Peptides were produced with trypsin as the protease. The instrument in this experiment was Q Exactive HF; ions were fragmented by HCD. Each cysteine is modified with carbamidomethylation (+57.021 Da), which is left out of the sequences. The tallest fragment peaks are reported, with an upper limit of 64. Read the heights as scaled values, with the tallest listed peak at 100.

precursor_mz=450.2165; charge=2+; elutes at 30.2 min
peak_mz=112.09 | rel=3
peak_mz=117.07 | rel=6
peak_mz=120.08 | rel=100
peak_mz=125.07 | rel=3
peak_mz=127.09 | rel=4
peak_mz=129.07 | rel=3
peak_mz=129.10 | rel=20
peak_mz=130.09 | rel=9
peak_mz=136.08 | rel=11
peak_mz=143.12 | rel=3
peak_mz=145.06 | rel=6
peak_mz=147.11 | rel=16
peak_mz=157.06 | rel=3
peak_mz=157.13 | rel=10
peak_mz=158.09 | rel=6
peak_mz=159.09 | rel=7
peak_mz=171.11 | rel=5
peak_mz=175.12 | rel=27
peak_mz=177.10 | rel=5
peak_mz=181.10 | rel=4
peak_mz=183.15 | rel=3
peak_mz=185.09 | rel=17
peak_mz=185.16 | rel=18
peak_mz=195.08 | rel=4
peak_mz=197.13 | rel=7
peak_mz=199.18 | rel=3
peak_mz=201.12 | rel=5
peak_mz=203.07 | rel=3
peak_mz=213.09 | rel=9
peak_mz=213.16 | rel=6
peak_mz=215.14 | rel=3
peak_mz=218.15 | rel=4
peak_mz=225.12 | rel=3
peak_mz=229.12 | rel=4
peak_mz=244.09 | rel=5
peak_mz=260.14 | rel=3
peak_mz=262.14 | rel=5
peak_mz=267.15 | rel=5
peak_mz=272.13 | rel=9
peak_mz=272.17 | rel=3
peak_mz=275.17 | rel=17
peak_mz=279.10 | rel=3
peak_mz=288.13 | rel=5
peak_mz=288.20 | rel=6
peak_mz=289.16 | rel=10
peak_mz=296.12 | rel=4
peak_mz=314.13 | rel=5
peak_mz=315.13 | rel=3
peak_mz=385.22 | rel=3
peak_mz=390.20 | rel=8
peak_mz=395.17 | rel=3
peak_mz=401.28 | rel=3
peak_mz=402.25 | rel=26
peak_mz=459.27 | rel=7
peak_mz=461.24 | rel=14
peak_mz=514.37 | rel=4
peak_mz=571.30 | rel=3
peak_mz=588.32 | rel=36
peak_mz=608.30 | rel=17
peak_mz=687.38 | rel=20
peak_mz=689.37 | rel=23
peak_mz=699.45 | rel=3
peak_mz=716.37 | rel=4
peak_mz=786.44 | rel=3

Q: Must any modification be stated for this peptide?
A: No, none.

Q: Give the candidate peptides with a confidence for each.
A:
#1 SGFFADGAK (confidence 0.99)

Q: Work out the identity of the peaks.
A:
117.07 → a2
120.08 → immonium F
129.10 → y1-H2O
130.09 → y1-NH3
145.06 → b2
147.11 → y1
201.12 → y2-NH3
218.15 → y2
244.09 → int ADG
275.17 → y3
315.13 → int ADGA
390.20 → y4
461.24 → y5
608.30 → y6

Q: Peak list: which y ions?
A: y1, y2, y3, y4, y5 and y6.

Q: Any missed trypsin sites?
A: Missed cleavages: none.